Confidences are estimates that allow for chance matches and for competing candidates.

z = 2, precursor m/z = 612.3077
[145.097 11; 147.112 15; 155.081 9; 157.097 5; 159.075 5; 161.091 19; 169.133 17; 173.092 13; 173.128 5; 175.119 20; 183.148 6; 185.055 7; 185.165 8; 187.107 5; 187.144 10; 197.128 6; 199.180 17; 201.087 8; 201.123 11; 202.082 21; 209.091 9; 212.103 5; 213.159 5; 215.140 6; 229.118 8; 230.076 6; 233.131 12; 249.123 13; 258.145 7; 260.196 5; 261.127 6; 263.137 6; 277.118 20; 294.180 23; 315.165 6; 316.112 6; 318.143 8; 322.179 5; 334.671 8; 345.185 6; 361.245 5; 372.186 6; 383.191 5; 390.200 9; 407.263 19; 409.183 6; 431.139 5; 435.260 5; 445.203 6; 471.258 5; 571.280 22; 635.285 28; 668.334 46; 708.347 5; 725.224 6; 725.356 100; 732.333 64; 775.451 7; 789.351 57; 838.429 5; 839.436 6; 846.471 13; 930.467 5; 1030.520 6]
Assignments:
- 175.119: y1
- 209.091: b2
- 294.180: a3
- 318.143: y5^2+
- 322.179: b3
- 345.185: y3-CH4SO
- 407.263: a4
- 409.183: y3
- 435.260: b4
- 571.280: y5-CH4SO
- 635.285: y5
- 668.334: y6-CH4SO
- 725.356: y7-CH4SO
- 732.333: y6
- 789.351: y7
Potential peptides:
- (pyro)-QPLLGPPESM(ox)R (high)
Modified residues: cyclisation to pyroglutamate on the N-terminus and oxidation on M10; Formula: C53H86N14O17S; Calculated mass: 1222.6016 Da; Precursor mass error: -0.6 ppm; Share of listed intensity explained: 51%; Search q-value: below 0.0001; Precursor neutral mass: 1222.601 Da

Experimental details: The sample was prepared from Homo sapiens. Conditions of this sample: material: cells; extract: streptavidin pull-down of biotinylated proteins. Proteins were subjected to digestion with trypsin. These spectra were measured on Q Exactive HF. Fragment peaks have been charge-reduced to 1+ wherever their charge could be determined.